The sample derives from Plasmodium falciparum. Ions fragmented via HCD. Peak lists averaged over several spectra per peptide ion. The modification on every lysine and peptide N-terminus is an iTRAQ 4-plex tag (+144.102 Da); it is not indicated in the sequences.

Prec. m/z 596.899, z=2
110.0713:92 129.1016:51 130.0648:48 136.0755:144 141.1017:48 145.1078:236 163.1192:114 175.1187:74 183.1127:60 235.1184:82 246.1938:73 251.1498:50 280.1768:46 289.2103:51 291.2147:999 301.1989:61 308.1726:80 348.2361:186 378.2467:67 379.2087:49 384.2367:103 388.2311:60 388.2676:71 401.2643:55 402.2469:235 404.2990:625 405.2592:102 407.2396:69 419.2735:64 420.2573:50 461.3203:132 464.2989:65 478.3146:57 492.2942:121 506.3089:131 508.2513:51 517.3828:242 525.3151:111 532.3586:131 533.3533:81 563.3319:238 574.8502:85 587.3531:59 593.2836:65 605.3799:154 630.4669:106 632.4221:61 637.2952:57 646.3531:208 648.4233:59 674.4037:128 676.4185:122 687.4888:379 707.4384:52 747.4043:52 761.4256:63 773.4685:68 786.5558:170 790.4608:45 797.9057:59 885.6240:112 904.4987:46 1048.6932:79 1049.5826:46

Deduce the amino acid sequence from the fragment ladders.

Precursor: m/z 596.899; charge: 2+; neutral mass: 1191.783 Da.

The y ions, taken from the C-terminus, build up from water plus a proton (19.018):
y1 291.2147: +272.1969 = K(+144.10)
y2 404.2990: +113.0843 = L/I
y3 517.3828: +113.0838 = L/I
y4 630.4669: +113.0841 = L/I
y5 687.4888: +57.0219 = G
y6 786.5558: +99.0670 = V
y7 885.6240: +99.0682 = V
Spacing between the final y ion and MH+: 307.17 = Y with the terminal +144.10

b series (read from the N-terminus; start 1.007, a proton):
b1 308.1726: +307.1653 = Y with the terminal +144.10
b2 407.2396: +99.0670 = V
b3 506.3089: +99.0693 = V
b4 563.3319: +57.0230 = G
b5 676.4185: +113.0866 = L/I
The whole peptide (MH+ - H2O) lies 498.36 above the last b ion, matching a gap (residues unknown)

Matched to YVVGLIIK, 1191.783 Da calc. Telling L from I takes more than these masses.

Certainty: near certain, 99%
Explained peaks:
- 136.0755: immonium Y
- 145.1078: whole tag
- 280.1768: a_1
- 291.2147: y_1
- 308.1726: b_1
- 404.2990: y_2
- 407.2396: b_2
- 478.3146: a_3
- 506.3089: b_3
- 517.3828: y_3
- 563.3319: b_4
- 630.4669: y_4
- 648.4233: a_5
- 676.4185: b_5
- 687.4888: y_5
- 786.5558: y_6
- 885.6240: y_7